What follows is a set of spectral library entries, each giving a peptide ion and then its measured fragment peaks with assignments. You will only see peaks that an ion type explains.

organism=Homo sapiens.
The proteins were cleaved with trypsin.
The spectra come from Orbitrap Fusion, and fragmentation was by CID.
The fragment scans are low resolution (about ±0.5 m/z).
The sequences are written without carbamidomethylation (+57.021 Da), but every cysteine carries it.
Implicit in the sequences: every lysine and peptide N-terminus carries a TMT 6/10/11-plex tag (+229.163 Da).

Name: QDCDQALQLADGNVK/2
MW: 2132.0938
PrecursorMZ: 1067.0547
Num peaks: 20
376.25 36 y(1)
473.26 24 b(2)
475.42 10 y(2)
646.48 100 y(4)
748.31 65 b(4)
761.49 29 y(5)
832.49 51 y(6)
876.37 22 b(5)
888.37 9 y(14)++
945.67 26 y(7)
947.37 14 b(6)
1032.54 32 a(7)
1188.53 16 b(8)
1257.67 12 y(10)
1301.64 19 b(9)
1372.63 17 b(10)
1385.73 28 y(11)
1487.73 89 b(11)
1488.70 38 b(11) M+1
1757.93 12 b(14) or y(14)-H2O
Probability: 99%